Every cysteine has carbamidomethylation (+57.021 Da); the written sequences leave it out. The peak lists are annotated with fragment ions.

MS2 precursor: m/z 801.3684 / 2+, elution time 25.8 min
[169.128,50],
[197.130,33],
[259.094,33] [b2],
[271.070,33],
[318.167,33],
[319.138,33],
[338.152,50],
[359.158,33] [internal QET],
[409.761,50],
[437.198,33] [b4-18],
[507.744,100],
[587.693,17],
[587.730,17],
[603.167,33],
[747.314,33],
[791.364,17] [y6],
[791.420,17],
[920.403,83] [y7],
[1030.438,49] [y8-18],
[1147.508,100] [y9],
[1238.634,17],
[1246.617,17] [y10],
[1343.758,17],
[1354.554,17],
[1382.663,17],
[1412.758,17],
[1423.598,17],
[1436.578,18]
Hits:
  EEPVVQETEQEER | good
Mods: none
Error: +0.4 ppm
Explained intensity: 37%
Bonds covered: 5 of 12
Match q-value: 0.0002
Residues whose order the peaks leave open: V5-Q6, T8-R13

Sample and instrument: Phosphoproteomic-style LC-MS/MS runs of what is probably Klebsiella pneumoniae, with peptides enriched by hydroxy acid-modified metal oxide chromatography (HAMMOC). Runs include enriched samples, a precipitate fraction and a magA-labelled sample set, each in duplicate. Digest: trypsin.